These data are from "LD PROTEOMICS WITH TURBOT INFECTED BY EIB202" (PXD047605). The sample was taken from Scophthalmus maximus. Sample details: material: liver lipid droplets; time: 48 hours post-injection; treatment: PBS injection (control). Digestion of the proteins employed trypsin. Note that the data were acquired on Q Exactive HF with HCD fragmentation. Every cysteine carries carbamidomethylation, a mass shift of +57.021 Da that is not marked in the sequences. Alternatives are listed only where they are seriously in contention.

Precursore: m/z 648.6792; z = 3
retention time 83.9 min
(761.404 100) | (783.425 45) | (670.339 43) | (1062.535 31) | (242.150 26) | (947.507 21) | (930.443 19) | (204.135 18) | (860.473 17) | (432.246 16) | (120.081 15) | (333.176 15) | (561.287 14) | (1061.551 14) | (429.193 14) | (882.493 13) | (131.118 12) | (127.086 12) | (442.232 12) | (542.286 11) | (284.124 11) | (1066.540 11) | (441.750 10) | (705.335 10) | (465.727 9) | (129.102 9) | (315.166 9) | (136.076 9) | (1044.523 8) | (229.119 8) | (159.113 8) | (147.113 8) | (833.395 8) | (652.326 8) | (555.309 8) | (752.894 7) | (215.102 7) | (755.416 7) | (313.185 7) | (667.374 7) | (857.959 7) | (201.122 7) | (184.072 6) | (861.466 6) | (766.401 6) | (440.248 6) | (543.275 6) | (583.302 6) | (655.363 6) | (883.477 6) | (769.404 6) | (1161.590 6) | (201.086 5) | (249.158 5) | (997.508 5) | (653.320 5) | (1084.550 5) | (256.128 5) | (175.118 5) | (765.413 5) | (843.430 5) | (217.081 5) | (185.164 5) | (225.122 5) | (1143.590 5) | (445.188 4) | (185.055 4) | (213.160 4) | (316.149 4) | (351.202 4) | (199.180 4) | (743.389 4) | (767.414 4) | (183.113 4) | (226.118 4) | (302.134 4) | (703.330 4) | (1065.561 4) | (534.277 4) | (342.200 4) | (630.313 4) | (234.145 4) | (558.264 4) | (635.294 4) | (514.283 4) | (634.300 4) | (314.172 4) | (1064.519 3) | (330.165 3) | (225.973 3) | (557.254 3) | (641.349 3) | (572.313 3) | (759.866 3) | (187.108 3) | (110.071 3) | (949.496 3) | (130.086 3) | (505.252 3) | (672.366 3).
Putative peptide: LQAELDIVN[Deamidated]SVLSEVEGK (prob. 0.90) / LQAELDIVNSVLSEVEGK picked at isotope +1 (prob. 0.10)
Deamidation and a 13C precursor both add about 1 Da.
Molecular formula: C84H142N20O32
Mass error: +3.0 ppm
Matched intensity: 64%
Bonds covered: 15 of 17
Residues the ladder does not order: L1-Q2, L12-S13
Annotated peaks under the best match: [(129.102, "y1-H2O"), (130.086, "y1-NH3"), (147.113, "y1"), (183.113, "internal-LS-H2O"), (185.164, "internal-IV-CO"), (187.108, "y2-NH3"), (201.086, "internal-AE"), (201.122, "internal-LS"), (204.135, "y2"), (213.160, "internal-IV"), (215.102, "internal-VN[Deamidated]"), (217.081, "internal-SE"), (225.122, "b2-NH3"), (229.119, "internal-LD"), (242.150, "b2"), (284.124, "internal-VN[Deamidated]S-H2O"), (302.134, "internal-VN[Deamidated]S"), (313.185, "b3"), (314.172, "internal-AEL"), (315.166, "y3-H2O"), (316.149, "y3-NH3"), (330.165, "internal-LSE"), (333.176, "y3"), (342.200, "internal-LDI"), (432.246, "y4"), (442.232, "b4"), (543.275, "y5-H2O"), (555.309, "b5"), (561.287, "y5"), (630.313, "y6-H2O"), (652.326, "b6-H2O"), (653.320, "b6-NH3"), (670.339, "b6"), (743.389, "y7-H2O"), (761.404, "y7"), (765.413, "b7-H2O"), (766.401, "b7-NH3"), (783.425, "b7"), (860.473, "y8"), (882.493, "b8"), (947.507, "y9"), (997.508, "b9"), (1044.523, "y10-H2O"), (1062.535, "y10"), (1066.540, "b10-H2O"), (1084.550, "b10"), (1143.590, "y11-H2O"), (1161.590, "y11")]